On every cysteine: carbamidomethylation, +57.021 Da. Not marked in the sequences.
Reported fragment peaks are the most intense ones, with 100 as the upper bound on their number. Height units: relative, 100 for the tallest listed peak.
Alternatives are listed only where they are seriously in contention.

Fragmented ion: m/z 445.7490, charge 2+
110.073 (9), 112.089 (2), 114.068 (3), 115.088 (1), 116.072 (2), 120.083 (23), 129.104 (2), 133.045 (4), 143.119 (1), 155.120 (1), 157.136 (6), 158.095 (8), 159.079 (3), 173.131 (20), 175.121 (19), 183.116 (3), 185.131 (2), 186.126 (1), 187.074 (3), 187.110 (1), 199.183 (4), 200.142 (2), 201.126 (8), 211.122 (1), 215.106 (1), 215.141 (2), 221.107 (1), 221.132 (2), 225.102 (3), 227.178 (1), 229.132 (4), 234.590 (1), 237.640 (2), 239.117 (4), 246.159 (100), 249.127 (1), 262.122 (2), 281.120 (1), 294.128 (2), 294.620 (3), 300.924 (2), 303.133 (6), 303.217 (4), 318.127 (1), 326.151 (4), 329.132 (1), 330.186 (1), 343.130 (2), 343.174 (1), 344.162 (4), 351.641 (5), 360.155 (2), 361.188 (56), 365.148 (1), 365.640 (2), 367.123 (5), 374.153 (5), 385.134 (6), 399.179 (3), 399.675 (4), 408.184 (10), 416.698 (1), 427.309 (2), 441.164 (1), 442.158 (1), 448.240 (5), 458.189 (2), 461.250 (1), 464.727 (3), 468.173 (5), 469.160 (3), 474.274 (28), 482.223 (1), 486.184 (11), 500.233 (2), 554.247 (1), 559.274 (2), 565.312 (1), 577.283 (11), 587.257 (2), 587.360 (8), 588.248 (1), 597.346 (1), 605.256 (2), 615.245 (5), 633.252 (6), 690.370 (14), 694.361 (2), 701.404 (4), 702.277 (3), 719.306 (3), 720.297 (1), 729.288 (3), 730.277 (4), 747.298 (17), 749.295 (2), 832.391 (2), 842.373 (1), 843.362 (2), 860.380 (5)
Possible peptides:
* SLIELCR (probable)
Mods: only the fixed ones
Theoretical neutral mass: 889.4691 Da
Mass error: +16.1 ppm
Protein: TetR family transcriptional regulator (CKN69_12295, A0A5F0MCU6)
Protein's organism: Carnobacterium divergens
Precursor neutral mass: 889.483 Da
Labelled peaks: immonium R-NH3 (112.09), immonium C(cam) (133.05), y1-NH3 (158.10), a2 (173.13), y1 (175.12), b2-H2O (183.12), b2 (201.13), y2-NH3 (318.13), y3 (448.24), y4-H2O (559.27), y4 (577.28), y5 (690.37)
Probably mixed in: CSHTFNLLDAR, 3+, precursor 445.22. Ions: y2 (246.16), y3 (361.19), b3 (385.13), y4 (474.27), b4 (486.18), y5 (587.36), b5 (633.25), y6 (701.40), b6 (747.30), b7 (860.38)

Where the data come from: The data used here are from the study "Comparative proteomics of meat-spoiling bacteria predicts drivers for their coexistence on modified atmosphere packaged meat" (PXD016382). Experimental condition: material: bacterial cells; medium: meat simulation medium; time: exponential growth phase. Proteins were subjected to digestion with trypsin. Fragmentation by HCD; spectra measured on Q Exactive HF-X.